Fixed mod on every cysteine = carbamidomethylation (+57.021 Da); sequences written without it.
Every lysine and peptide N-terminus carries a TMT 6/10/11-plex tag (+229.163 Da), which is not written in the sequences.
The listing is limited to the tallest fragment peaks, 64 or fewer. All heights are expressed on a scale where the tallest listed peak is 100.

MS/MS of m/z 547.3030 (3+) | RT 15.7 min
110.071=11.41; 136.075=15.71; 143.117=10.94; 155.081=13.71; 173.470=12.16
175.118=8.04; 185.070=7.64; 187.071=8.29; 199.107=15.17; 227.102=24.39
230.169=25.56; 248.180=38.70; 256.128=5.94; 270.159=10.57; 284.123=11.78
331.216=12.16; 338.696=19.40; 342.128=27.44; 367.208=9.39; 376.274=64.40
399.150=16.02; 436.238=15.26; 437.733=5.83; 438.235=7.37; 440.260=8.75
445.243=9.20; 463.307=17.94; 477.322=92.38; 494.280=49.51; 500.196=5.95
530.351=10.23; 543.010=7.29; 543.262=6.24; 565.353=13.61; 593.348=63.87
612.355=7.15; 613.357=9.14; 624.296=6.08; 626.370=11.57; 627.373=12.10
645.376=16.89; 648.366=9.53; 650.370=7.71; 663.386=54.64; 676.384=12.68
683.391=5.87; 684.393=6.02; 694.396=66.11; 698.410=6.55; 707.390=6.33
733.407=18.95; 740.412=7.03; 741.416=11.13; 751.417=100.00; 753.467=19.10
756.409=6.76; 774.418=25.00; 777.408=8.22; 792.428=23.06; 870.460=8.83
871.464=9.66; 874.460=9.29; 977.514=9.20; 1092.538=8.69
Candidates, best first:
1. TYVTGPEDATK	99%
Elemental formula: C67[13C]8H120N14[15N]2O24
Mass error: +0.1 ppm
Intensity explained: 71%
From protein: Dienelactone hydrolase domain-containing protein (CTHT_0013300, G0S1E4)
Residues: 125-135
Species: Chaetomium thermophilum
Order taken from the database: none
Assignments: b5 at 751.417 | y2 at 477.322 | b4 at 694.396 | y1 at 376.274 | b3 at 593.348 | y4 at 663.386 | b2 at 494.280 | int PED at 342.128 | whole tag at 230.169 | y5-H2O at 774.418 | int PE at 227.102 | y5 at 792.428 | b5-H2O at 733.407 | y4-H2O at 645.376 | int GPED at 399.150 | Y immonium at 136.075 | y6-H2O++ at 436.238 | int PE-CO at 199.107 | int GP at 155.081 | a3 at 565.353 | b4-H2O at 676.384 | b1 at 331.216 | int GPE at 284.123 | y3-H2O at 530.351 | y6-H2O at 871.464 | y6++ at 445.243 | b7 at 977.514 | b8 at 1092.538 | int DA at 187.071 | int TGP at 256.128
Likely also present: VGPEAGEAAYSK [z=3] - y2 at 463.307 | b4 at 612.355 | y3 at 626.370 | b5 at 683.391 | b6 at 740.412

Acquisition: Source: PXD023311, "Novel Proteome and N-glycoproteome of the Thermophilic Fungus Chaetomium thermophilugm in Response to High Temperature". Sample from Thermochaetoides thermophila. Sample conditions: strain: CGMCC 3.17990; material: mycelium; medium: CCM medium; time: 3 days growth; temperature: 30, 50 and 55 °C mixed in one TMT set; fraction: 11. Protein cleavage by trypsin. Spectra from Q Exactive Plus, fragmentation method HCD.